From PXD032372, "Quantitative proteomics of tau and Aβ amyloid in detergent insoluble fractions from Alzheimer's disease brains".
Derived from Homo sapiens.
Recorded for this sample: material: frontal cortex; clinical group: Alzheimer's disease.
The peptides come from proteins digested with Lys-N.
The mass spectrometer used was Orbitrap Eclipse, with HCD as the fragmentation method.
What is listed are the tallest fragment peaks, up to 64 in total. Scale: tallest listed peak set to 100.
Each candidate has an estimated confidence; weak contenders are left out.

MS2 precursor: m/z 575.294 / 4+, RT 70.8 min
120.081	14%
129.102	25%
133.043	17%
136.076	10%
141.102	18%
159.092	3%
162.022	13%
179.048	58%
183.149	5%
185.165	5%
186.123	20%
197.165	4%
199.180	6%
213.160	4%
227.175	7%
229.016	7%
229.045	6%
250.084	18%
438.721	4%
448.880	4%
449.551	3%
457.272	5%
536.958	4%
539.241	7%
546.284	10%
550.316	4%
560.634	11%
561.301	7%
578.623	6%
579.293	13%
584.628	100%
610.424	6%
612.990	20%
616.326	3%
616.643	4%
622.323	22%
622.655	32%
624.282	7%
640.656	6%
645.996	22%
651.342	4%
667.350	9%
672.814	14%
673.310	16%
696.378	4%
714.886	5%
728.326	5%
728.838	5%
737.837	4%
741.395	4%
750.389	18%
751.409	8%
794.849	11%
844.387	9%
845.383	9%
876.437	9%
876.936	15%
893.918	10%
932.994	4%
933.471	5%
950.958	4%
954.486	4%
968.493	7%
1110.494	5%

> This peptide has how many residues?
Residue count: 20.

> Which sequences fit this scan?
KAHRLLGHWEEAAHDLALAC[Carbamidomethyl] - 99%

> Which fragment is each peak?
y1 = 179.048, y2 = 250.084, b8^2 = 457.272, b9^2 = 550.316, b12^2 = 714.886, b13^2 = 750.389, b14^3 = 546.284, b15^2 = 876.437, b15^3 = 584.628, b16^2 = 932.994, b16^3 = 622.323, b17^2 = 968.493, b17^3 = 645.996, b13-H2O^2 = 741.395, imm(C(cam)) = 133.043, imm(W) = 159.092, b16^3 isotope = 622.655, b15^2 isotope = 876.936

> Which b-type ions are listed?
b8, b9, b12, b13, b14, b15, b16 and b17.

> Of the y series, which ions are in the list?
y1 and y2.